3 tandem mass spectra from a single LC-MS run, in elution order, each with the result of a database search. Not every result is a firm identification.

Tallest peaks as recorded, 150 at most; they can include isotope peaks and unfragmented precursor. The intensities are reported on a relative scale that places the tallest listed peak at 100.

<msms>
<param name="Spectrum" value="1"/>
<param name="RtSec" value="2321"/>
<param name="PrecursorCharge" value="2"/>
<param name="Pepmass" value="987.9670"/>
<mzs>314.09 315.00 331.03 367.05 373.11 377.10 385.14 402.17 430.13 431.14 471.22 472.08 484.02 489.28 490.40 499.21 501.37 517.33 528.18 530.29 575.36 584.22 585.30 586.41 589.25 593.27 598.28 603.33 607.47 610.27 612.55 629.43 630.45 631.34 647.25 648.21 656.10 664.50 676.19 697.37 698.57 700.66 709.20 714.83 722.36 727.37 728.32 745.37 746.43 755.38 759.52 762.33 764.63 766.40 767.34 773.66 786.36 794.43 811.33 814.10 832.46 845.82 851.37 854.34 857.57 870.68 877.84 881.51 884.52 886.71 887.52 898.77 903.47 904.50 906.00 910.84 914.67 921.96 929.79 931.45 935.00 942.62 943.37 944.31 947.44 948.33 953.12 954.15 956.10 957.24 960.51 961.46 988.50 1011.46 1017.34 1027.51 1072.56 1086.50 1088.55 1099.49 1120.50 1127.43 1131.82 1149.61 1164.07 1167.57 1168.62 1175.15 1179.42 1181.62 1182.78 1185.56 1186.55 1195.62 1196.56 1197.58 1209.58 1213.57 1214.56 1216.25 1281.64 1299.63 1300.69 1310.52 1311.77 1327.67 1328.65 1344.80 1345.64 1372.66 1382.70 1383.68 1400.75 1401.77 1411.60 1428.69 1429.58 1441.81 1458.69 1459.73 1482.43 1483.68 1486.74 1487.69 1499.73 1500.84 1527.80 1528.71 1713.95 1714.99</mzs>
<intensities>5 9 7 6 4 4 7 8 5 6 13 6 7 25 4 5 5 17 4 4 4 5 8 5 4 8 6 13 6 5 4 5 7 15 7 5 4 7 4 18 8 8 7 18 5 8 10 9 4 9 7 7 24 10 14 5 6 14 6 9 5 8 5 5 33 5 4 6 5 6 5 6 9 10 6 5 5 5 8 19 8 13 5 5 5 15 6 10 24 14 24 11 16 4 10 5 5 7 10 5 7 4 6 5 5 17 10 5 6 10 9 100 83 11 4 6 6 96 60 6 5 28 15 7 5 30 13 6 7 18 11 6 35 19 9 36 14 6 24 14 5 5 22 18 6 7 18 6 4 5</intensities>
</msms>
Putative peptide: no confident match
Observed mass: 1973.919 Da

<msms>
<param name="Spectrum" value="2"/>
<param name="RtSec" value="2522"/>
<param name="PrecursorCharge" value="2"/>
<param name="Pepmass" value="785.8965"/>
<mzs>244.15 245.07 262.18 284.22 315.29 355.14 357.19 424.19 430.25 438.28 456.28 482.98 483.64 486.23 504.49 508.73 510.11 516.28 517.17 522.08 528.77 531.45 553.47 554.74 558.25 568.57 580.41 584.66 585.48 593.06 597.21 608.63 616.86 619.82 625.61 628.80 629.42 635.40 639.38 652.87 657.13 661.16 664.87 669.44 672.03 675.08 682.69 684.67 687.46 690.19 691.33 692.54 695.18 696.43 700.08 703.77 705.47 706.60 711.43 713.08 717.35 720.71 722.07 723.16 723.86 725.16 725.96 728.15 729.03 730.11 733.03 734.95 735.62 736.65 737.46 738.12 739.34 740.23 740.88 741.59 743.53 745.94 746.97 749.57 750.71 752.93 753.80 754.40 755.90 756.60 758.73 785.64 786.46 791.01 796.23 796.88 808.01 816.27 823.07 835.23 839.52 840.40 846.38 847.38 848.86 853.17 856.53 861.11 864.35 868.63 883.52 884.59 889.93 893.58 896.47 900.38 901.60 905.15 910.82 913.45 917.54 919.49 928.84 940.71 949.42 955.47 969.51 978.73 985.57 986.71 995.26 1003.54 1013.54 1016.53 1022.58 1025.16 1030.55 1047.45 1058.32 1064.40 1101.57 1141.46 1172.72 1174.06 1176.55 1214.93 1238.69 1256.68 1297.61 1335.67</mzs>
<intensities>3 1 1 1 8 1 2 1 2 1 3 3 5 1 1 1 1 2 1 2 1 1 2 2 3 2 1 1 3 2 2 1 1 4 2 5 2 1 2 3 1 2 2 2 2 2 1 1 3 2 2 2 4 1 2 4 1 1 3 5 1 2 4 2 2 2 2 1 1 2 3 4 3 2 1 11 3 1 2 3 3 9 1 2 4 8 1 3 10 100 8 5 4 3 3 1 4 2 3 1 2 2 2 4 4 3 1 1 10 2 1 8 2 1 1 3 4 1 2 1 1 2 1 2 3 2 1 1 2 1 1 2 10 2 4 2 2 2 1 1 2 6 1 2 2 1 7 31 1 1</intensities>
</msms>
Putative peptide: [+27.9949]-RGDEVWIEKDPAK
Confidence: moderate, 75%
Observed mass: 1569.778 Da
Fragment matches: 315.29: y3, 430.25: y4, 558.25: y5, 687.46: y6, 357.19: b3, 585.48: b5, 884.59: b7, 1013.54: b8, 1256.68: b10, 754.40: b6-NH3, 1238.69: b10-H2O

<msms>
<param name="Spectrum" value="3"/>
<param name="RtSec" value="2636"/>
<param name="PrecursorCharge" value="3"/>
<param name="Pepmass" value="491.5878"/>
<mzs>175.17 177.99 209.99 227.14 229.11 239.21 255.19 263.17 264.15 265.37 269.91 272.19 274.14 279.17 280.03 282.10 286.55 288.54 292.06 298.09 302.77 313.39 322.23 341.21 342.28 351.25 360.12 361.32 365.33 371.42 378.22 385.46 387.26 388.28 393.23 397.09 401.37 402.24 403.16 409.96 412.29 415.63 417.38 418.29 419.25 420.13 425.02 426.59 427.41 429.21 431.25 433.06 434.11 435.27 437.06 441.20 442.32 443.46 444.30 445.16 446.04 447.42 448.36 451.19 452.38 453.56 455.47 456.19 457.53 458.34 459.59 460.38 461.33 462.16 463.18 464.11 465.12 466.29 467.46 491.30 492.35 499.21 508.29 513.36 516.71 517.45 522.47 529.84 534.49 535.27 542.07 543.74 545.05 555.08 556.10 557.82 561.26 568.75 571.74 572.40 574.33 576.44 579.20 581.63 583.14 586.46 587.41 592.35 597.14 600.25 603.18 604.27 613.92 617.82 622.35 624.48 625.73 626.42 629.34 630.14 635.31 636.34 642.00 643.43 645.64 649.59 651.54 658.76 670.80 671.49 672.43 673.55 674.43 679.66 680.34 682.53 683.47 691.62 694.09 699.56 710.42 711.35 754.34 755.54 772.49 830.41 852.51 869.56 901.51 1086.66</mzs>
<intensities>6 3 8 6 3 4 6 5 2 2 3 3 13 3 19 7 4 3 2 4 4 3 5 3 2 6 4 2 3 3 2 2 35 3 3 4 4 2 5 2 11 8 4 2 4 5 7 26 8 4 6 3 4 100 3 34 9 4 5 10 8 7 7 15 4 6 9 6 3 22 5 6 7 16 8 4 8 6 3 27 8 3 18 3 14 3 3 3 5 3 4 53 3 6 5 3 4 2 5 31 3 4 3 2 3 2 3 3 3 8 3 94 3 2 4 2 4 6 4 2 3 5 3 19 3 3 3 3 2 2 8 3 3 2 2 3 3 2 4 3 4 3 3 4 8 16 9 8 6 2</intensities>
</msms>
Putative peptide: QTT[-18.0106]QYPEANALVR
Confidence: moderate, 65%
Other candidates: QT[-18.0106]TQYPEANALVR [very low, 20%]
Same sequence; the site is what is uncertain.
Observed mass: 1471.742 Da
Fragment matches for the leading candidate: 175.17: y1, 274.14: y2, 387.26: y3, 458.34: y4, 572.40: y5, 643.43: y6, 772.49: y7, 869.56: y8, 435.27: y8 2+, 516.71: y9 2+, 441.20: b4, 604.27: b5, 830.41: b7, 901.51: b8, 451.19: b8 2+, 543.74: b10 2+, 852.51: y8-NH3, 388.28: y3 isotope, 442.32: b4 isotope

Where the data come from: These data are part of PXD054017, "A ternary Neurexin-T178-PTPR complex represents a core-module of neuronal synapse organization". Species listed for the study: Mus musculus and Rattus norvegicus. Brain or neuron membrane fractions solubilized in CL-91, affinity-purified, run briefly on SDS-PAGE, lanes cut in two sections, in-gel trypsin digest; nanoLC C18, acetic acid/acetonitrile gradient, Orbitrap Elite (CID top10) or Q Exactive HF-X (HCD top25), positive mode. Sample details: material: brain membrane fraction; treatment: control IgG affinity purification; method: Orbitrap Elite, CID top10. The proteins underwent trypsin digestion. Spectra were acquired by CID fragmentation. Expect fragment mass errors of up to 0.5 m/z.